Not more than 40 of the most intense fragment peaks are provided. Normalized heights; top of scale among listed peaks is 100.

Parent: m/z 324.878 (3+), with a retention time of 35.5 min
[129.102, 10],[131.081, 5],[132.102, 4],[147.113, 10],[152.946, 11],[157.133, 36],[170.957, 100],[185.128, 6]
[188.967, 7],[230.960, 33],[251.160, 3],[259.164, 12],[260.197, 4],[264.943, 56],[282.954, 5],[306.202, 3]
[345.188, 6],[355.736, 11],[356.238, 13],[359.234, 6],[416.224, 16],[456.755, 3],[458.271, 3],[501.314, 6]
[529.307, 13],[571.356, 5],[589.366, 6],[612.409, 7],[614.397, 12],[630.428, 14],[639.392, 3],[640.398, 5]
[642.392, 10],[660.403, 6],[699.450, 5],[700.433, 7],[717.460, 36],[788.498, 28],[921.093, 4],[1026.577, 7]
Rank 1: ALASTRILK
Assignment confidence: 0.99
Could also be: n/a
Modifications: none
Formula: C43H81N13O12
Calculated mass: 971.6128 Da
Organism: Homo sapiens
Fragment annotation:
a2+	157.13
y6+	717.46
y7+	788.50
internal ASTR	416.22
y5+	630.43
y1-H2O+	129.10
y1+	147.11
y6-NH3+	700.43
b2+	185.13
y6++	359.23
internal STR	345.19
y6-H2O+	699.45
y2+	260.20
internal STRI	458.27

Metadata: Source organism: Homo sapiens. Sample details: strain: Jurkat; material: cells; health: T-cell acute lymphoblastic leukemia; treatment: lysis with Triton X-100; dose: 0.113% (w/v); detergent concentration: high relative to critical micelle concentration; extract: HLA class I immunoprecipitation (W6/32); fraction: pooled odd fractions. The peptides were not produced by a protease digestion step. Instrument | Orbitrap Fusion Lumos.